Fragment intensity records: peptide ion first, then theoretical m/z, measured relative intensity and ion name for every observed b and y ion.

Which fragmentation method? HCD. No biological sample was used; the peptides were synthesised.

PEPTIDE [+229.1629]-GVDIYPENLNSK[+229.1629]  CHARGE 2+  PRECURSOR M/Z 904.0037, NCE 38
287.192 13 b(1)
376.276 12 y(1)
386.260 10 b(2)
463.308 13 y(2)
501.287 100 b(3)
577.351 12 y(3)
614.371 30 b(4)
690.435 5 y(4)
777.434 22 b(5)
804.478 6 y(5)
933.520 2 y(6)
1003.530 2 b(7)
1030.573 22 y(7)
1117.573 2 b(8)
1193.636 4 y(8)
1306.720 2 y(9)

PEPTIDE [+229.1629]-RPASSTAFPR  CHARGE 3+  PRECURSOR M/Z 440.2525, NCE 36
175.119 100 y(1)
193.639 9 b(1)(2+)
210.124 3 y(3)(2+)
272.172 26 y(2)
321.200 4 b(4)(2+)
364.716 5 b(5)(2+)
386.271 8 b(1)
415.240 35 b(6)(2+)
419.240 29 y(3)
450.759 57 b(7)(2+)
490.277 45 y(4)
524.293 30 b(8)(2+)
572.819 6 b(9)(2+)
591.325 27 y(5)
678.357 21 y(6)
765.389 15 y(7)
829.473 5 b(6)
836.426 7 y(8)
900.510 23 b(7)
933.479 24 y(9)

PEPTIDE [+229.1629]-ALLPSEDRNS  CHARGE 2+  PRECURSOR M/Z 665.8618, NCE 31
220.093 5 y(2)
301.207 36 b(1)
376.194 53 y(3)
402.678 1 y(7)(2+)
414.291 54 b(2)
491.221 43 y(4)
527.375 100 b(3)
556.319 43 b(8)(2+)
613.341 35 b(9)(2+)
620.263 1 y(5)
624.428 2 b(4)
707.295 2 y(6)
711.460 8 b(5)
804.348 83 y(7)
840.503 36 b(6)
917.432 30 y(8)
955.530 41 b(7)
1030.516 31 y(9)

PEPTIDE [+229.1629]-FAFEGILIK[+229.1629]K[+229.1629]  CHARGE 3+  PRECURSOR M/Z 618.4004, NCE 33
367.270 20 y(2)(2+)
376.276 80 y(1)
377.239 49 b(1)
423.812 44 y(3)(2+)
448.276 32 b(2)
480.355 60 y(4)(2+)
565.407 84 y(6)(2+)
595.344 22 b(3)
629.929 47 y(7)(2+)
703.463 57 y(8)(2+)
724.387 36 b(4)
733.534 39 y(2)
738.981 98 y(9)(2+)
739.463 100 b(9)(2+)
781.408 22 b(5)
846.618 19 y(3)
894.492 38 b(6)
1007.576 20 b(7)

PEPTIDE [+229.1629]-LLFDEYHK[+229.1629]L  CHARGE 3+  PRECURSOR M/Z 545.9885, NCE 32
313.713 97 y(3)(2+)
343.254 16 b(1)
395.245 39 y(4)(2+)
456.338 21 b(2)
459.766 22 y(5)(2+)
489.360 100 y(2)
574.303 30 b(7)(2+)
603.407 16 b(3)
626.419 49 y(3)
647.356 8 y(8)(2+)
718.434 71 b(4)
789.482 11 y(4)
847.476 92 b(5)
1010.540 66 b(6)

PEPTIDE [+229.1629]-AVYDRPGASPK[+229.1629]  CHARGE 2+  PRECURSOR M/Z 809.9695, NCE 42
301.207 92 b(1)
376.276 32 y(1)
393.240 3 y(6)(2+)
400.276 73 b(2)
471.290 74 y(7)(2+)
473.328 100 y(2)
528.804 3 y(8)(2+)
560.361 25 y(3)
563.339 21 b(3)
573.809 5 b(9)(2+)
610.335 5 y(9)(2+)
678.366 95 b(4)
688.419 13 y(5)
785.472 84 y(6)
834.467 31 b(5)
941.573 32 y(7)
988.541 3 b(7)
1059.578 4 b(8)
1146.610 7 b(9)
1219.663 9 y(9)
1318.732 6 y(10)

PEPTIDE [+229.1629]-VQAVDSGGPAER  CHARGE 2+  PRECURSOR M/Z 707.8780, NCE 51
175.119 100 y(1)
304.162 6 y(2)
329.239 71 b(1)
375.199 3 y(3)
457.297 80 b(2)
472.251 12 y(4)
528.334 61 b(3)
529.273 5 y(5)
586.294 9 y(6)
627.403 16 b(4)
673.326 44 y(7)
742.430 24 b(5)
788.353 3 y(8)
829.462 5 b(6)
886.483 8 b(7)
943.505 9 b(8)
958.459 1 y(10)

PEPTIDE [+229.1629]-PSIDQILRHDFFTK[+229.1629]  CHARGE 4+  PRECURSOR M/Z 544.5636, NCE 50
376.276 73 y(1)
414.255 100 b(2)
477.323 61 y(2)
527.339 27 b(3)
576.851 8 b(8)(2+)
624.392 17 y(3)
642.366 73 b(4)
645.380 4 b(9)(2+)
702.893 10 b(10)(2+)
703.411 13 y(9)(2+)
770.425 25 b(5)
883.509 5 b(6)
886.487 3 y(5)
996.593 3 b(7)

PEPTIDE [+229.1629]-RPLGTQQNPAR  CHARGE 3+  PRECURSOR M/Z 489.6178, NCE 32
175.119 76 y(1)
193.639 5 b(1)(2+)
343.209 28 y(3)
377.742 6 b(5)(2+)
441.772 13 b(6)(2+)
457.252 25 y(4)
505.801 40 b(7)(2+)
541.291 12 y(10)(2+)
562.822 100 b(8)(2+)
585.310 31 y(5)
611.349 20 b(9)(2+)
646.867 44 b(10)(2+)
713.369 11 y(6)

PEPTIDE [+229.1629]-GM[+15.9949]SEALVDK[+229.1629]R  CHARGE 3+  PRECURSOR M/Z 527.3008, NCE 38
175.119 8 y(1)
266.692 100 y(2)(2+)
287.192 1 b(1)
324.206 2 y(3)(2+)
465.800 12 y(6)(2+)
530.322 11 y(7)(2+)
532.377 5 y(2)
573.838 8 y(8)(2+)
647.404 1 y(3)
650.302 3 b(4)
703.392 1 b(9)(2+)
721.339 3 b(5)
834.423 1 b(6)
1048.518 3 b(8)

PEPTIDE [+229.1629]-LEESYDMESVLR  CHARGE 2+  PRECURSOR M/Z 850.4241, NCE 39
175.119 81 y(1)
288.203 11 y(2)
343.254 39 b(1)
387.271 8 y(3)
472.297 39 b(2)
474.303 53 y(4)
601.339 33 b(3)
603.346 8 y(5)
688.371 26 b(4)
734.387 98 y(6)
849.413 10 y(7)
851.435 13 b(5)
966.462 100 b(6)
1012.477 7 y(8)
1097.502 19 b(7)
1099.509 22 y(9)
1226.545 20 b(8)
1228.551 18 y(10)
1313.577 18 b(9)
1357.594 24 y(11)
1412.645 5 b(10)